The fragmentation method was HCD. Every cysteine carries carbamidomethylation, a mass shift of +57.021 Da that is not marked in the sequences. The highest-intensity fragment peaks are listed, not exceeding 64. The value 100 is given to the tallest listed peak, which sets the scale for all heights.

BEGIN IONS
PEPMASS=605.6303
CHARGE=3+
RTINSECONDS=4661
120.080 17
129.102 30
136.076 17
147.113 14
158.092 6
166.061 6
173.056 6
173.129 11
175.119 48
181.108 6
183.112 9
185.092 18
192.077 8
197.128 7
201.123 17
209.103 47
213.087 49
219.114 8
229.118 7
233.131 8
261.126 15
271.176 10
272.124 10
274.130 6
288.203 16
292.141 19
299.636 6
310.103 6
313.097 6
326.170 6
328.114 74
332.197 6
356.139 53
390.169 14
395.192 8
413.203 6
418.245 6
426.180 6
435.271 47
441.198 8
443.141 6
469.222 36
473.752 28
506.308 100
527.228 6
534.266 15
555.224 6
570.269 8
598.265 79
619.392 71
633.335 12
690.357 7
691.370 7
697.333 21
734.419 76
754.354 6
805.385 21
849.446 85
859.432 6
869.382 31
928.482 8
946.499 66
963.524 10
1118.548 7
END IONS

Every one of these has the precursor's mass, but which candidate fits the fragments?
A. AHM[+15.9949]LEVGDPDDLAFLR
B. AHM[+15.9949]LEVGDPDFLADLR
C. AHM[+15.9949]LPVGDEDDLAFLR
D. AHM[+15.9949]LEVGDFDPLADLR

The answer is A.

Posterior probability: 99%
What each peak is:
175.119  y1
288.203  y2
435.271  y3
506.308  y4
619.392  y5
734.419  y6
849.446  y7
946.499  y8
473.752  y8^2
1118.548  y10
209.103  b2
356.139  b3
469.222  b4
598.265  b5
299.636  b5^2
697.333  b6
754.354  b7
869.382  b8
158.092  y1-NH3
271.176  y2-NH3
418.245  y3-NH3
928.482  y8-H2O
292.141  b3-CH4SO
534.266  b5-CH4SO
633.335  b6-CH4SO
690.357  b7-CH4SO
805.385  b8-CH4SO
181.108  a2
570.269  a5
173.056  int GD
185.092  int DP-CO
201.123  int EV-CO
213.087  int DP
219.114  int AF
229.118  int EV
233.131  int M[+15.9949]L-CO
261.126  int M[+15.9949]L
272.124  int VGD
328.114  int DPD
332.197  int LAF
390.169  int M[+15.9949]LE
441.198  int PDDL
443.141  int DPDD
527.228  int HM[+15.9949]LE
120.080  F immonium